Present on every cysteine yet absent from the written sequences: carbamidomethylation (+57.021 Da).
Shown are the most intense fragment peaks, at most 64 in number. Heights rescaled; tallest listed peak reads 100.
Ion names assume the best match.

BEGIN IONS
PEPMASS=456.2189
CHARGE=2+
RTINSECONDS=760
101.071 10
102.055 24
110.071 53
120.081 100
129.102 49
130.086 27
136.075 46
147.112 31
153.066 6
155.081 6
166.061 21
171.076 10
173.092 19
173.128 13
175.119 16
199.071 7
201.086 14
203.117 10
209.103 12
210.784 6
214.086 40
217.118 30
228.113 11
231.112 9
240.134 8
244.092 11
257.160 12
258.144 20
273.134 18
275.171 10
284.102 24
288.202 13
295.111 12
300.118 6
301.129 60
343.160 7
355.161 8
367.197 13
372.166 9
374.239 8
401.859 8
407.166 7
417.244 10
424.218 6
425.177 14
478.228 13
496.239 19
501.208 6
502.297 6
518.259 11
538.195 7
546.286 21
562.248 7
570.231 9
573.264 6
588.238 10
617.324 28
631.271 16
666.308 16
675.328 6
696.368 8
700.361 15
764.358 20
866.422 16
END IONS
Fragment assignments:
- imm. F, 120.081
- y1-H2O, 129.102
- y1, 147.112
- y5, 617.324
- y1-NH3, 130.086
- y6, 764.358
- y6-CH4SO, 700.361
- b2, 295.111
- imm. Q, 101.071
- b5-CH4SO, 588.238
- b2-CH4SO, 231.112
- y3, 374.239
- b4, 538.195
- p-CH4SO++, 424.218
- y4, 502.297
Best candidate: FM[+15.9949]DQNIK [99%]
Modifications: oxidation on M2
Error: +1.5 ppm
Share of listed intensity explained: 31%
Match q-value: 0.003
From protein: Isoleucine--tRNA ligase, cytoplasmic (LOC116286646, A0A6P8GZZ4)
Protein positions: 701-707
Order not shown by the fragments: N5-I6

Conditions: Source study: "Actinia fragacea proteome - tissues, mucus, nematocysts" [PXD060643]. The sample was prepared from Actinia fragacea. Proteins were digested with trypsin. The peptide ions were fragmented by HCD; the mass spectrometer was Q Exactive HF.